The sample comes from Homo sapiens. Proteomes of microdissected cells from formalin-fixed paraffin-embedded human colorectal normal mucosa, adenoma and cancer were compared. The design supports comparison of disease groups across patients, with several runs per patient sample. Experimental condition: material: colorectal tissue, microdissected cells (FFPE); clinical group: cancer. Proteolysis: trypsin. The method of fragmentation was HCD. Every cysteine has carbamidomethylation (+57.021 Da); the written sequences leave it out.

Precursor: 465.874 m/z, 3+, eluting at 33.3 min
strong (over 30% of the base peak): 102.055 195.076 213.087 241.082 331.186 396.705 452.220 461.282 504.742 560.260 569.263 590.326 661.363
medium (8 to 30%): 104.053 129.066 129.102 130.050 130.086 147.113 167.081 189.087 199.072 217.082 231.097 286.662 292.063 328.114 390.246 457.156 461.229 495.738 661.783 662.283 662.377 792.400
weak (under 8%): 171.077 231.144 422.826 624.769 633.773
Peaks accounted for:
504.74 y9++
661.36 y6+
590.33 y5+
461.28 y4+
241.08 b2-H2O+
102.06 a1+
560.26 y10-H2O++
569.26 y10++
396.71 y7++
331.19 y6++
452.22 y8-H2O++
104.05 imm M
199.07 internal ES-H2O
129.10 y1-H2O+
217.08 internal ES
130.09 y1-NH3+
286.66 y5-H2O++
231.10 a2+
147.11 y1+
390.25 y3+
461.23 y8++
189.09 internal ES-CO
792.40 y7+
495.74 y9-H2O++
457.16 b4-H2O+
231.14 y4++
Peptide matches:
- EEESEMAEASRK - firm
Elemental formula: C54H90N16O25S; Theoretical neutral mass: 1394.5984 Da; Intensity explained: 80%; From protein: Transmembrane and coiled-coil domain-containing protein 4 (TMCO4, Q5TGY1); Position in protein: 168-179; Protein's organism: Homo sapiens; Neutral mass: 1394.600 Da; Stretches of unproven order: S10-R11